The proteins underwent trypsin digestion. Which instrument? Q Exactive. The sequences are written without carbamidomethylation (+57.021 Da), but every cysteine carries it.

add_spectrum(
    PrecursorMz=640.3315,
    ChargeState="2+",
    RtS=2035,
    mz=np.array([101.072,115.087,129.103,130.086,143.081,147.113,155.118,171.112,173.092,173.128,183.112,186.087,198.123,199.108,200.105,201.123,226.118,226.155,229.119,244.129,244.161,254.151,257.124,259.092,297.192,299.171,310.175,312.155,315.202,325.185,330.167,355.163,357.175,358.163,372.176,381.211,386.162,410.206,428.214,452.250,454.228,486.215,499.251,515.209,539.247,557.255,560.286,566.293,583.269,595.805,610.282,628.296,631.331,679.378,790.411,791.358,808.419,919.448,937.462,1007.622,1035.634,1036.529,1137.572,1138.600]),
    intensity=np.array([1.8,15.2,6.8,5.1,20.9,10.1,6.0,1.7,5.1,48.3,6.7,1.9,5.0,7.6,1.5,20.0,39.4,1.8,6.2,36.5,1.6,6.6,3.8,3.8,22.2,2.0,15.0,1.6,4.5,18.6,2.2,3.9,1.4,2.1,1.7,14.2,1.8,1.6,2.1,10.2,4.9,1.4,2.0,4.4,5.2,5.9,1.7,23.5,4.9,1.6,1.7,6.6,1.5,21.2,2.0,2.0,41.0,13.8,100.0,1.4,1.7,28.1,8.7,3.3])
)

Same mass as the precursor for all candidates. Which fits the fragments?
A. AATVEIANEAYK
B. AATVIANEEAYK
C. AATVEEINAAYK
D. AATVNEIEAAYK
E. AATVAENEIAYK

Final answer: C, AATVEEINAAYK. Matched b and y ions by option: 9 for A, 8 for B, 12 for C, 9 for D and 8 for E.

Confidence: very strong
Identified fragments: 937.462 y8, 173.128 TV-CO internal, 808.419 y7, 226.118 b3-H2O, 244.129 b3, 1036.529 y9, 566.293 y5, 679.378 y6, 143.081 b2, 201.123 TV internal, 325.185 b4-H2O, 115.087 a2, 310.175 y2, 381.211 y3, 919.448 y8-H2O, 452.250 y4, 147.113 y1, 1137.572 y10, 129.103 y1-H2O, 183.112 TV-H2O internal, 229.119 VE internal, 173.092 AT internal, 130.086 y1-NH3, 583.269 b6-H2O, 454.228 b5-H2O, 259.092 EE internal, 257.124 NAA internal, 330.167 TVE internal, 358.163 VEE internal, 428.214 EINA internal, 299.171 INA internal, 790.411 y7-H2O, 186.087 NA internal, 560.286 y10-H2O²⁺, 372.176 EEI internal, 312.155 TVE-H2O internal, 595.805 y11-H2O²⁺, 357.175 EIN internal, 486.215 EEIN internal